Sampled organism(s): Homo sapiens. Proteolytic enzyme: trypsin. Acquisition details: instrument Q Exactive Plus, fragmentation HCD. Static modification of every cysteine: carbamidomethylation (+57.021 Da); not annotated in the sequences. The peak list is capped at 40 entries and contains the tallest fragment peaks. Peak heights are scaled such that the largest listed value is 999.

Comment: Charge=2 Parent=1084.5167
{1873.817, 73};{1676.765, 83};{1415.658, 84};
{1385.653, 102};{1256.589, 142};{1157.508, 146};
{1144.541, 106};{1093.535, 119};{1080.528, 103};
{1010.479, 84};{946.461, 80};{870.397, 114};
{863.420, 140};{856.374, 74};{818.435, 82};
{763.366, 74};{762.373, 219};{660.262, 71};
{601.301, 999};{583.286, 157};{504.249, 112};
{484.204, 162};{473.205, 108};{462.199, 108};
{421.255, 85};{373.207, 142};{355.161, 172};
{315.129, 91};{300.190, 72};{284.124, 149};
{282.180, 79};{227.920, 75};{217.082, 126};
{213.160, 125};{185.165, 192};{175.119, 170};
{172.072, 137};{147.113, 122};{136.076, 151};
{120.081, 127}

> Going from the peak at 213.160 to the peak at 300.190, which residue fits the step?
For a gap of 87.030, the match is serine (S), with residue mass 87.032.

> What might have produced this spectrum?
VISEPGEAEVFM[+15.9949]TPEDFVR (secure, 99%)

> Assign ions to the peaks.
imm. F	120.081
y1	175.119
a2	185.165
b2	213.160
b3-H2O	282.180
int. EPG	284.124
b3	300.190
int. PGEA	355.161
y3	421.255
int. PGEAE	484.204
y6	762.373
y7	863.420
y15^2+	870.397
y8-CH4SO	946.461
y8	1010.479
y9	1157.508
y10	1256.589
y11	1385.653

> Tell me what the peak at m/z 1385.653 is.
The ion observed at m/z 1385.653 is y11. It represents the last 11 residues (EVFMTPEDFVR), charge 1+.

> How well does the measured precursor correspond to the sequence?
The theoretical m/z is 1084.5144, which gives an error of +2.1 ppm.